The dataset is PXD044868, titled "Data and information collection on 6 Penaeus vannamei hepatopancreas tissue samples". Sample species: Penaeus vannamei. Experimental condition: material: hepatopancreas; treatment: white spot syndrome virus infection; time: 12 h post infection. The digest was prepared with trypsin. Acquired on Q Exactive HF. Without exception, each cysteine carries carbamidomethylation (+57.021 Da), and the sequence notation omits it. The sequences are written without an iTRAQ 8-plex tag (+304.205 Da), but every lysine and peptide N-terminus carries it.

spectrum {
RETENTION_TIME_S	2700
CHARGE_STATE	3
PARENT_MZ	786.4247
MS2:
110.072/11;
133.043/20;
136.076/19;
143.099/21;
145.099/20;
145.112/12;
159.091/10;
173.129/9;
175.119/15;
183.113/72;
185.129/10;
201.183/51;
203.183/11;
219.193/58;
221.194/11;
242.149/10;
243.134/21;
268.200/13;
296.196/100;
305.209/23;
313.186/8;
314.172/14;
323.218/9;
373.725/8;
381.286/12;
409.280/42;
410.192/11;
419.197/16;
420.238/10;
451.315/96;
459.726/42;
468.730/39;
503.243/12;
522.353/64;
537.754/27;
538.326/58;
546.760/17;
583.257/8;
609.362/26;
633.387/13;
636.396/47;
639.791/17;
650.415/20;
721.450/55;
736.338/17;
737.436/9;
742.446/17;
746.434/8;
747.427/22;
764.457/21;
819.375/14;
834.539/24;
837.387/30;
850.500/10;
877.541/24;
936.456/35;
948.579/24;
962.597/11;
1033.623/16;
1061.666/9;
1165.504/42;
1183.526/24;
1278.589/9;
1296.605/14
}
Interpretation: DNSDTVCSILALQNAK
How sure: 99%
Formula: C85[13C]14H169N27[15N]2O34S; Calculated monoisotopic mass: 2356.2518 Da; Error: +0.2 ppm; Matched intensity: 34%; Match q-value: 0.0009; Neutral mass: 2356.252 Da; Order not fixed by the main ion series: N2-D4, C7-S8
Ions assigned: y1 451.315 | y2 522.353 | y3 636.396 | y4 764.457 | y5 877.541 | y6 948.579 | y7 1061.666 | b1 420.238 | b4 736.338 | b5 837.387 | b6 936.456 | b8 1183.526 | b9 1296.605 | y4-17 747.427 | b5-18 819.375 | b8-18 1165.504 | b9-18 1278.589 | int(ALQ) 313.186 | imm. C(cam) 133.043